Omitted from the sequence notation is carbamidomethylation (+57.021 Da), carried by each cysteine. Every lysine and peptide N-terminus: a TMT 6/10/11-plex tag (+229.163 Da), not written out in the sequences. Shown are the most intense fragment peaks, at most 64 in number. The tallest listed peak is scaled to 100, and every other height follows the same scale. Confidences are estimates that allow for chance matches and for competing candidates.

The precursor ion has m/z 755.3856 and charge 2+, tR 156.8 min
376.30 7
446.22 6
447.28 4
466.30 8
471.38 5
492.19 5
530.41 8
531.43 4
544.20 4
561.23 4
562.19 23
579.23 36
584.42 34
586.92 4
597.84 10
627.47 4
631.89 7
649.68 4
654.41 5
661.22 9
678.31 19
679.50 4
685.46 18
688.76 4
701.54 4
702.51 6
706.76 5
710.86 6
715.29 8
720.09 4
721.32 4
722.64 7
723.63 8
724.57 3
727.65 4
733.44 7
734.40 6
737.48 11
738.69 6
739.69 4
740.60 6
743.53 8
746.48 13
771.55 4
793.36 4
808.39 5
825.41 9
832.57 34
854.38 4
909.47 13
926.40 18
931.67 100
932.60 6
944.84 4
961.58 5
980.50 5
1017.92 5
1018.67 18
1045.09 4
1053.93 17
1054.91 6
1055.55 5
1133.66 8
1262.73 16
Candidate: GLAITFVSDEND (99%)
Modified residues: only the fixed ones
Elemental formula: C63[13C]4H105N14[15N]O24
Cleavages seen: 8 of 11
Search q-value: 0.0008
Neutral mass: 1508.757 Da
Termini: one end was not made by the enzyme
Residues the ladder does not order: G1-A3, N11-D12
Matched peaks: [(931.67, "b7"), (579.23, "y5"), (832.57, "b6"), (584.42, "b4"), (562.19, "y5-NH3"), (678.31, "y6"), (1018.67, "b8"), (685.46, "b5"), (926.40, "y8"), (1262.73, "b10"), (909.47, "y8-NH3"), (746.48, "precursor-H2O²⁺"), (825.41, "y7"), (661.22, "y6-NH3"), (1133.66, "b9"), (932.60, "b7 isotope"), (808.39, "y7-NH3"), (492.19, "y4"), (471.38, "b3"), (679.50, "y6 isotope"), (561.23, "y5-H2O")]

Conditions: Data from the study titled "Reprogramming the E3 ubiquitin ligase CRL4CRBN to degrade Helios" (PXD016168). The sample was obtained from Homo sapiens. The protease used was trypsin. Note that the data were acquired on Orbitrap Fusion Lumos with CID fragmentation. Fragment tolerance: 0.5 m/z.